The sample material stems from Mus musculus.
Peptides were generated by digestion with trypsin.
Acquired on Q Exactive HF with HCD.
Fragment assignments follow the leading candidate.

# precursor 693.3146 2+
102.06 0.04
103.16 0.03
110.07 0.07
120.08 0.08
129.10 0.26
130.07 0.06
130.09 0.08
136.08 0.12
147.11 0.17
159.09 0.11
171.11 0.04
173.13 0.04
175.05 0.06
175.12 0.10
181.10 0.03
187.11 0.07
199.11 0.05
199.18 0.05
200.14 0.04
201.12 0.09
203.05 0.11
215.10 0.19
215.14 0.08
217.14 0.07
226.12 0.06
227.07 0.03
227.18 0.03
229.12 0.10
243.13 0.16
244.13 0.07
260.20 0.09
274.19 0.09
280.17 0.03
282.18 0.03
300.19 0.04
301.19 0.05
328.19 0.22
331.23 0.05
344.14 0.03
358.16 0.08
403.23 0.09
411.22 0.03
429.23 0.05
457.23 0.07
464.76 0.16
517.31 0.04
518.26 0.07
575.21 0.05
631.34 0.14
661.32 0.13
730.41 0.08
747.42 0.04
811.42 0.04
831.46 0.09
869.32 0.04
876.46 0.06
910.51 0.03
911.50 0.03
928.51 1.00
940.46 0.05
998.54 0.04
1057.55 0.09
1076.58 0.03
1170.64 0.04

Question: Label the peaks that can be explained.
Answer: imm E 102.06, imm F 120.08, y1-H2O 129.10, y1-NH3 130.09, y1 147.11, imm W 159.09, a1 175.05, b1 203.05, y2 260.20, y3 331.23, y4 517.31, b4 575.21, precursor-CH4SO^2+ 661.32, y6-CH4SO 747.42, y6 811.42, b6 869.32, y7-CH4SO 876.46, y7 940.46

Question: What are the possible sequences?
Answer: (+42.01)-C(+57.02)DKEFM(+15.99)WALK
Probability correct: 99%
Alternative assignments: none in contention

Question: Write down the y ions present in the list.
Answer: y1, y2, y3, y4, y6 and y7.

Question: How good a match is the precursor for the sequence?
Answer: Theoretical m/z = 693.3150, thus error = -0.6 ppm.

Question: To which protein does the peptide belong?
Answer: Myotrophin (Mtpn, P62774), residues 2 to 11.

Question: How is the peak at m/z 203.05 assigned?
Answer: m/z 203.05 corresponds to b1, i.e. the first residue (C), charge 1+.